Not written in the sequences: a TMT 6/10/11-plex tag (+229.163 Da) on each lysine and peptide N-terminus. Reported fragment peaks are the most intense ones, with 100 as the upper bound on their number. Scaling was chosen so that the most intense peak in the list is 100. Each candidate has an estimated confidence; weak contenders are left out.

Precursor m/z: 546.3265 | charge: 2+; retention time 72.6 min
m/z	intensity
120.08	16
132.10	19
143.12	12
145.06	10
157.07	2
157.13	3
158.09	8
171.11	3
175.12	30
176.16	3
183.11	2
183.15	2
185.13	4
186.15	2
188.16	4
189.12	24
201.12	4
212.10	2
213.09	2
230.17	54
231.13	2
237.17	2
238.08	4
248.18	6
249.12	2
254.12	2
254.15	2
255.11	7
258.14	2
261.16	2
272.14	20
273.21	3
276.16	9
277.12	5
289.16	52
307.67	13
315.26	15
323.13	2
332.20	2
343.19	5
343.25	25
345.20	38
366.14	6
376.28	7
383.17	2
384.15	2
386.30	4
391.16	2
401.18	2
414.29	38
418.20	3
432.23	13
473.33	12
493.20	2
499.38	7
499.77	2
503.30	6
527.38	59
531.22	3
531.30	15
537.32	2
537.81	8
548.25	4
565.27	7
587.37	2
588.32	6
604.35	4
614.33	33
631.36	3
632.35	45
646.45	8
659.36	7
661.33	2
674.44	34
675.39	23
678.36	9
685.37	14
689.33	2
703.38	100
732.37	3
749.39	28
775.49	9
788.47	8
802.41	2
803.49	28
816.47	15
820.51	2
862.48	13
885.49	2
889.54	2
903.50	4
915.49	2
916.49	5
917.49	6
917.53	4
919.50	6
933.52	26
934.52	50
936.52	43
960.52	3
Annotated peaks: {"175.12": "y(1)+ +R", "289.16": "y(2)+ +N", "418.20": "y(3)+ +E", "565.27": "y(4)+ +F", "678.36": "y(5)+ +L", "749.39": "y(6)+ +A", "343.25": "b(1)+ +L", "414.29": "b(2)+ +A", "527.38": "b(3)+ +L", "674.44": "b(4)+ +F", "803.49": "b(5)+ +E", "917.53": "b(6)+ +N", "158.09": "y(1)-NH3+", "272.14": "y(2)-NH3+", "401.18": "y(3)-NH3+", "548.25": "y(4)-NH3+", "661.33": "y(5)-NH3+", "732.37": "y(6)-NH3+", "315.26": "a(1)+", "386.30": "a(2)+", "499.38": "a(3)+", "646.45": "a(4)+", "775.49": "a(5)+", "889.54": "a(6)+", "537.32": "precursor-H2O++", "537.81": "precursor-NH3++", "332.20": "internal-ALF", "391.16": "internal-FEN", "120.08": "imm F", "230.17": "whole tag"}
Best candidate: LALFENR
Confidence: 99%
Other possibilities: n/a
Mods: only the fixed ones | Chemical formula: C47[13C]4H83N12[15N]O13 | Error: +4.3 ppm | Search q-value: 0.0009 | Protein match: Megalin, isoform A (mgl, A8JTM7) | Organism: Drosophila melanogaster | Neutral mass: 1090.638 Da | Order taken from the database: none

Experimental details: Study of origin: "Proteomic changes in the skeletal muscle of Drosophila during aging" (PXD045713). Sample origin: Drosophila melanogaster. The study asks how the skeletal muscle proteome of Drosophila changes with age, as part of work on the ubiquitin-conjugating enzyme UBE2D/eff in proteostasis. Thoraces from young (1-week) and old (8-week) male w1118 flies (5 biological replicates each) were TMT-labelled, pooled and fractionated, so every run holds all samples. Recorded for this sample: run type: fraction series; strain: w1118; material: thorax (skeletal muscle), male; mixed conditions: age 1 week and 8 weeks; fraction: 9. The peptides result from digestion with trypsin. The spectra come from Orbitrap Fusion, and fragmentation was by HCD.